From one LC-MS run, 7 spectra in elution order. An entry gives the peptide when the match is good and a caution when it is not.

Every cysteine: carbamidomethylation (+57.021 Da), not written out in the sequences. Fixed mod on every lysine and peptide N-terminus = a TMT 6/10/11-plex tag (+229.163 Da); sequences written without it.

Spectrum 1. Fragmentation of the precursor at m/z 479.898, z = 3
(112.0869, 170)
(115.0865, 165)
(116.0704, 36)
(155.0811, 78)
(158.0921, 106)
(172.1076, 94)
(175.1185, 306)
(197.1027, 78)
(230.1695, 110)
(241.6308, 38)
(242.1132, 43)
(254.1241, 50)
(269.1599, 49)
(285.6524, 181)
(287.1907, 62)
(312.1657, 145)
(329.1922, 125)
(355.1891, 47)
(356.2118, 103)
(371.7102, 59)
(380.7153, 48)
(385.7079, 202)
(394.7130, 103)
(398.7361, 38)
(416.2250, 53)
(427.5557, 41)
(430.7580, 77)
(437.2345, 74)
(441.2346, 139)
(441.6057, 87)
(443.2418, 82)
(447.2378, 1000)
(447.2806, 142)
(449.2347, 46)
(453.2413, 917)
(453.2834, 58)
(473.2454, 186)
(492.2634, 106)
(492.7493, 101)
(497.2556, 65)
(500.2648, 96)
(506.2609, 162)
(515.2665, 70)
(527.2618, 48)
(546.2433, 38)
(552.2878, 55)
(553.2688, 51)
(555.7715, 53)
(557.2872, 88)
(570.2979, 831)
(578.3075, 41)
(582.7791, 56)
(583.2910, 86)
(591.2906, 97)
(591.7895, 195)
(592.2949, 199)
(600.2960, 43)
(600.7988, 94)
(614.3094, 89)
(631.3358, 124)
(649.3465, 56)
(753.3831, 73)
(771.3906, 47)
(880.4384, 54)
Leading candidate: GS[Phospho]SGGGRPGSPGR (0.90); GSS[Phospho]GGGRPGSPGR (0.10)
Calculated monoisotopic mass: 1436.6724 Da | Observed mass: 1436.672 Da
Labelled peaks (first sequence):
mz,ion
112.0869,imm R-NH3
155.0811,PG internal
158.0921,y1-NH3
175.1185,y1
230.1695,intact tag
242.1132,PGS internal
285.6524,y6++
287.1907,b1
312.1657,y3-NH3
329.1922,y3
355.1891,y7-NH3++
356.2118,b2-H3PO4
385.7079,b7-H3PO4++
416.2250,y4
443.2418,b3-H3PO4
447.2378,precursor-H3PO4+++
449.2347,y10++
473.2454,y5
492.7493,y11++
500.2648,b4-H3PO4
506.2609,b10-H3PO4++
527.2618,y12-H3PO4++
546.2433,b10-H2O++
552.2878,y6-H2O
553.2688,y6-NH3
557.2872,b5-H3PO4
570.2979,y6
614.3094,b6-H3PO4
880.4384,y10-NH3

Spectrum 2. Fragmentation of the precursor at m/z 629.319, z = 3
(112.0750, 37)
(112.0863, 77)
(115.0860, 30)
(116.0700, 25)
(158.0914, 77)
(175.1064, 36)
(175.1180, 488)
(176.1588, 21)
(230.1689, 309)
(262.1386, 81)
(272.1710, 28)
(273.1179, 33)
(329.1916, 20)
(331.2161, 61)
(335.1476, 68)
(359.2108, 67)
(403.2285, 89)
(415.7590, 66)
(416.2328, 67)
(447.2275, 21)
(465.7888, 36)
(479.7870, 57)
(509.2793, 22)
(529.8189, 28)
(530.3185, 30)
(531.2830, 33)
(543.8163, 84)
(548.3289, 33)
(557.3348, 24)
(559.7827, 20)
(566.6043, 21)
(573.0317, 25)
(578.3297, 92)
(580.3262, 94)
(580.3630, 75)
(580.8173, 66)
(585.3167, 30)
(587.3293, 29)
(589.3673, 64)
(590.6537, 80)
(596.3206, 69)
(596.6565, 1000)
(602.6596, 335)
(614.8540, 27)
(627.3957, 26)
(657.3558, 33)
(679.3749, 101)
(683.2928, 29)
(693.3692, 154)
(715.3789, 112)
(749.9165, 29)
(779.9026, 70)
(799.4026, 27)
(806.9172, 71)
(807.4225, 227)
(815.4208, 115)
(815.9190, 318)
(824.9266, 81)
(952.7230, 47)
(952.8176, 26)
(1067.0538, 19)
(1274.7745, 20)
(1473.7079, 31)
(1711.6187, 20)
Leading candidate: EGGKQQS[Phospho]TELDR (0.65); EGGKQQST[Phospho]ELDR (0.30)
Observed mass: 1884.935 Da
Labelled peaks (first sequence):
mz,ion
112.0863,imm R-NH3
158.0914,y1-NH3
175.1180,y1
230.1689,intact tag
273.1179,y2-NH3
331.2161,a1
359.2108,b1
403.2285,y3
415.7590,b4++
416.2328,b2
479.7870,b5++
543.8163,b6++
578.3297,b7-H3PO4++
596.6565,precursor-H3PO4+++
693.3692,b9-H3PO4++
715.3789,y11-H3PO4++
749.9165,b10-H3PO4++
807.4225,b11-H3PO4++

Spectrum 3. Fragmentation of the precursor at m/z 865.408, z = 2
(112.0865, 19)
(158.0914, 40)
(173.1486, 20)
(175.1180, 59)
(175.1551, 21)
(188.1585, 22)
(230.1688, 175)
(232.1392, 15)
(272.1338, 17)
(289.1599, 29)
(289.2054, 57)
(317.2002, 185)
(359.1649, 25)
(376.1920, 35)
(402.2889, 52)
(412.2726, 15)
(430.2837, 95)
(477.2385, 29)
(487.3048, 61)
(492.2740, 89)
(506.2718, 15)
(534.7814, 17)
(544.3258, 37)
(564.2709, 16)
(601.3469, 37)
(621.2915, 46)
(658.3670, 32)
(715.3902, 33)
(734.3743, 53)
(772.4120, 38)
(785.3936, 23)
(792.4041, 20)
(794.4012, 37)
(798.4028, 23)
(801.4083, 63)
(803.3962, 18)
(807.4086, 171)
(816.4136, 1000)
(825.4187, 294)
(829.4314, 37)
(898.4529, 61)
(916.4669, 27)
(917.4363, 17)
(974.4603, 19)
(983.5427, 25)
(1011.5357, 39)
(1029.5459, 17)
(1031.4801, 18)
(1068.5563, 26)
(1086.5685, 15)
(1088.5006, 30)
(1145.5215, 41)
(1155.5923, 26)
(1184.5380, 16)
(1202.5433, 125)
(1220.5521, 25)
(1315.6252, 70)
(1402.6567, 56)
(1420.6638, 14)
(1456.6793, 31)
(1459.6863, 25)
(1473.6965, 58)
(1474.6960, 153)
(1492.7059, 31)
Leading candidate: SLGGGGGGGS[Phospho]LGSTSGGR (0.99)
Calculated monoisotopic mass: 1728.7995 Da | Observed mass: 1728.801 Da
Labelled peaks:
mz,ion
112.0865,imm R-NH3
158.0914,y1-NH3
175.1180,y1
230.1688,intact tag
232.1392,y2
272.1338,y3-NH3
289.1599,y3
289.2054,a1
317.2002,b1
359.1649,y4-NH3
376.1920,y4
402.2889,a2
412.2726,b2-H2O
430.2837,b2
477.2385,y5
487.3048,b3
544.3258,b4
564.2709,y6
601.3469,b5
621.2915,y7
658.3670,b6
715.3902,b7
734.3743,y8
772.4120,b8
803.3962,y9-H3PO4
816.4136,precursor-H3PO4++
829.4314,b9
898.4529,b10-H3PO4
917.4363,y11-H3PO4
974.4603,y12-H3PO4
1011.5357,b11-H3PO4
1031.4801,y13-H3PO4
1068.5563,b12-H3PO4
1088.5006,y14-H3PO4
1145.5215,y15-H3PO4
1155.5923,b13-H3PO4
1202.5433,y16-H3PO4
1315.6252,y17-H3PO4

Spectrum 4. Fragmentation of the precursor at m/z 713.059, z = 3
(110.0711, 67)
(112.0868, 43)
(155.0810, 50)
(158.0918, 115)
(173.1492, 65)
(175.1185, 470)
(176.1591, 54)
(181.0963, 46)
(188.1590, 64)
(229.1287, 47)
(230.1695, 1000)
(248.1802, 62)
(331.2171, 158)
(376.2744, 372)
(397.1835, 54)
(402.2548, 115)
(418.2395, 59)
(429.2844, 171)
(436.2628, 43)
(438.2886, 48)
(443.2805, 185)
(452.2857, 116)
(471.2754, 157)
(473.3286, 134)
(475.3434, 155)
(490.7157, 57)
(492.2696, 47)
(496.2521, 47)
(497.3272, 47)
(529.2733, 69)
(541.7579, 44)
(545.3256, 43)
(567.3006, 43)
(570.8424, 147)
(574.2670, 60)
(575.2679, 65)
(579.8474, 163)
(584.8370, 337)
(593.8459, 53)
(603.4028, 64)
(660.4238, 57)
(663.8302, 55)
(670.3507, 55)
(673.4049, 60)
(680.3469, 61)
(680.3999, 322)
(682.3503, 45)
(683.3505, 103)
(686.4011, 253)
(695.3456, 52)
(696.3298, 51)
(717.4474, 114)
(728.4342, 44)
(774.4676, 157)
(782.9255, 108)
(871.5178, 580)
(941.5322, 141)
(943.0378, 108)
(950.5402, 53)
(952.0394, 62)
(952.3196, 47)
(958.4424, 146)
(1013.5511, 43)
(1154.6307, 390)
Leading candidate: TAS[Phospho]GKPGEPGGGGAVK (0.99)
Calculated monoisotopic mass: 2136.1549 Da | Observed mass: 2136.155 Da
Labelled peaks:
mz,ion
155.0810,PG internal
230.1695,intact tag
331.2171,b1
376.2744,y1
397.1835,PGGGGA internal
402.2548,b2
436.2628,y8++
443.2805,b5-H3PO4++
471.2754,b3-H3PO4
475.3434,y2
492.2696,b5++
584.8370,b8-H3PO4++
603.4028,y4
660.4238,y5
680.3999,precursor-H3PO4+++
682.3503,b9++
717.4474,y6
774.4676,y7
782.9255,b14-H3PO4++
871.5178,y8
1154.6307,y11

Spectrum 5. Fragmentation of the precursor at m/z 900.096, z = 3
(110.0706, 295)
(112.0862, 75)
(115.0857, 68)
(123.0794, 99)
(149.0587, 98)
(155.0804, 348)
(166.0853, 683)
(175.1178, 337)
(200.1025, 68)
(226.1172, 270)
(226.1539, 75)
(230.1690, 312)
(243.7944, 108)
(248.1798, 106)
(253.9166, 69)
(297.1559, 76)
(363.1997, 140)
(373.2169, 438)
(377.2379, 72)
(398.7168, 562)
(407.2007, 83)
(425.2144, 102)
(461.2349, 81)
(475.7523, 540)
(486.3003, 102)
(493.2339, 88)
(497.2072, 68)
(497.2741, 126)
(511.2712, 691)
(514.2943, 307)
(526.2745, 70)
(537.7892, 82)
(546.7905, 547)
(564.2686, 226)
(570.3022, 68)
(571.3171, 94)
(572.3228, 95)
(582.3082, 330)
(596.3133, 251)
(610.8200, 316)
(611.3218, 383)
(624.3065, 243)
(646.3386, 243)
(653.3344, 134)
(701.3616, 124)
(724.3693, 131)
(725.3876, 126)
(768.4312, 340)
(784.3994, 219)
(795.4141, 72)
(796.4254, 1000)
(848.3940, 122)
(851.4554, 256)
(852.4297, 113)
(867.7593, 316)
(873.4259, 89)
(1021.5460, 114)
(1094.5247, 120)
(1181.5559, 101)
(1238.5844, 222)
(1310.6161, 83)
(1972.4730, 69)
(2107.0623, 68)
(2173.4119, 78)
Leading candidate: FHGPGAPGAAAGAAGSGGGAGAAGPGS[Phospho]PTR (0.99)
Calculated monoisotopic mass: 2697.2612 Da | Observed mass: 2697.266 Da
Labelled peaks:
mz,ion
110.0706,imm H
112.0862,imm R-NH3
155.0804,GP internal
175.1178,y1
200.1025,GAA internal
226.1172,PGA internal
230.1690,intact tag
297.1559,APGA internal
363.1997,b5++
373.2169,y3
377.2379,b1
398.7168,b6++
425.2144,PGAAAG internal
475.7523,b8++
486.3003,a2
511.2712,b9++
514.2943,b2
537.7892,b10-H2O++
546.7905,b10++
571.3171,b3
582.3082,b11++
596.3133,y6-H3PO4
610.8200,b12++
611.3218,b12++ isotope
646.3386,b13++
653.3344,y7-H3PO4
701.3616,b15-H2O++
724.3693,y8-H3PO4
725.3876,b5
768.4312,a6
795.4141,y9-H3PO4
796.4254,b6
852.4297,y10-H3PO4
1021.5460,b9
1094.5247,y14-H3PO4
1181.5559,y15-H3PO4
1238.5844,y16-H3PO4

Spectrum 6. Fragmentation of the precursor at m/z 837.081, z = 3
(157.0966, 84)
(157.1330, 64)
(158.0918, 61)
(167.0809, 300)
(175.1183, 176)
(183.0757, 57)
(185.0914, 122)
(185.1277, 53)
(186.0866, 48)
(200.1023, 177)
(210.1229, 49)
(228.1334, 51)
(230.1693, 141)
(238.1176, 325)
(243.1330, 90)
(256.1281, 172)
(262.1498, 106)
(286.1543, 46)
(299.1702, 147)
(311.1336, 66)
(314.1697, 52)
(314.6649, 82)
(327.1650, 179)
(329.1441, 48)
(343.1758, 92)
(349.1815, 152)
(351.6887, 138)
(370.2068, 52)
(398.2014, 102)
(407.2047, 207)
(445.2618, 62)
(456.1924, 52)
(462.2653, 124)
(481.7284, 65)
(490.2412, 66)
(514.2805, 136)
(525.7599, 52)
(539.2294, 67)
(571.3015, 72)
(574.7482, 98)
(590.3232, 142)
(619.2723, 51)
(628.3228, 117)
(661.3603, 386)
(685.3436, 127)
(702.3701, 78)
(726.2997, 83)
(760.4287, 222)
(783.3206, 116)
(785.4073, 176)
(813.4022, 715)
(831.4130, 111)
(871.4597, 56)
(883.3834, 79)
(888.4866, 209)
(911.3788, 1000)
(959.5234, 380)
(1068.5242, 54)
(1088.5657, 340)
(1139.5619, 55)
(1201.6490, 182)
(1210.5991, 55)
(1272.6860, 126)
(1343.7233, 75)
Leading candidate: SQS[Phospho]GGGQPSAAALEAQVAQLSSR (0.90); S[Phospho]QSGGGQPSAAALEAQVAQLSSR (0.10)
Calculated monoisotopic mass: 2508.2172 Da | Observed mass: 2508.221 Da
Labelled peaks (first sequence):
mz,ion
157.0966,PS-CO internal
157.1330,AL-CO internal
158.0918,y1-NH3
167.0809,PS-H2O internal
175.1183,y1
185.0914,PS internal
185.1277,AL internal
186.0866,GQ internal
200.1023,AQ internal
228.1334,QV internal
230.1693,intact tag
238.1176,PSA-H2O internal
243.1330,LE internal
256.1281,PSA internal
262.1498,y2
299.1702,AQV internal
311.1336,EAQ-H2O internal
314.1697,ALE internal
327.1650,PSAA internal
329.1441,EAQ internal
349.1815,y3
370.2068,AQVA internal
398.2014,PSAAA internal
445.2618,b2
462.2653,y4
514.2805,b3-H3PO4
571.3015,b4-H3PO4
590.3232,y5
628.3228,b5-H3PO4
661.3603,y6
685.3436,b6-H3PO4
726.2997,b5
760.4287,y7
783.3206,b6
813.4022,b7-H3PO4
871.4597,y8-NH3
883.3834,a7
888.4866,y8
911.3788,b7
959.5234,y9
1068.5242,b10-H3PO4
1088.5657,y10
1139.5619,b11-H3PO4
1201.6490,y11
1210.5991,b12-H3PO4
1272.6860,y12
1343.7233,y13

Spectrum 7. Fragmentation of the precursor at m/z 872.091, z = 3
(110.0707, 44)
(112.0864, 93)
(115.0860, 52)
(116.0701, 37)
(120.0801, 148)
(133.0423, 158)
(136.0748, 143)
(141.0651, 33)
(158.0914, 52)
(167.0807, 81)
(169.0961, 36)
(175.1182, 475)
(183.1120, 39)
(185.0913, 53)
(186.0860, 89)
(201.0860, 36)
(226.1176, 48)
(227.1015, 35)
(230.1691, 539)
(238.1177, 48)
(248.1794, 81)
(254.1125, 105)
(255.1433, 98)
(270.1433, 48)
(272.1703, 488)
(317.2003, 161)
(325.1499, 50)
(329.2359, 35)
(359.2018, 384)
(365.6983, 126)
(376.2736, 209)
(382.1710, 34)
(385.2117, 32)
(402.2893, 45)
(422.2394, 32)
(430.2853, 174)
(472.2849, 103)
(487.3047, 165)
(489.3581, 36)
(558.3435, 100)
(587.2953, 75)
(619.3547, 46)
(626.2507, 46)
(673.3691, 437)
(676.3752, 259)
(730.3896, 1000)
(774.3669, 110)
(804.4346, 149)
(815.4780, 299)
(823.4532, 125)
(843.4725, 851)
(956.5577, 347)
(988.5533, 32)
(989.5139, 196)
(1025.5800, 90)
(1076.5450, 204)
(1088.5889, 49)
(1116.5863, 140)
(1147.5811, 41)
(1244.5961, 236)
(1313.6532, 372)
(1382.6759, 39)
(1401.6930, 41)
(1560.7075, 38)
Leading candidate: SIGADGLLCSPS[Phospho]ASGQQGFLSPR (0.80); SIGADGLLCS[Phospho]PSASGQQGFLSPR (0.20)
Observed mass: 2613.251 Da
Labelled peaks (first sequence):
mz,ion
112.0864,imm R-NH3
120.0801,imm F
133.0423,imm C(cam)
158.0914,y1-NH3
167.0807,SP-H2O internal
175.1182,y1
185.0913,SP internal
186.0860,GQ internal
230.1691,intact tag
255.1433,y2-NH3
272.1703,y2
317.2003,b1
359.2018,y3
402.2893,a2
430.2853,b2
472.2849,y4
487.3047,b3
558.3435,b4
619.3547,y5
673.3691,b5
676.3752,y6
730.3896,b6
804.4346,y7
815.4780,a7
843.4725,b7
956.5577,b8
989.5139,y9
1076.5450,y10
1088.5889,a9
1116.5863,b9
1147.5811,y11
1313.6532,y13-H3PO4
1560.7075,y15-H3PO4

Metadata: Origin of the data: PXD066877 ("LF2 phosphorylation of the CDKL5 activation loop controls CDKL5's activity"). Biological source: Chlamydomonas reinhardtii. Recorded for this sample: method: TMT 6-plex, Q Exactive Plus. The enzyme used for digestion was trypsin. Spectra were acquired by HCD fragmentation.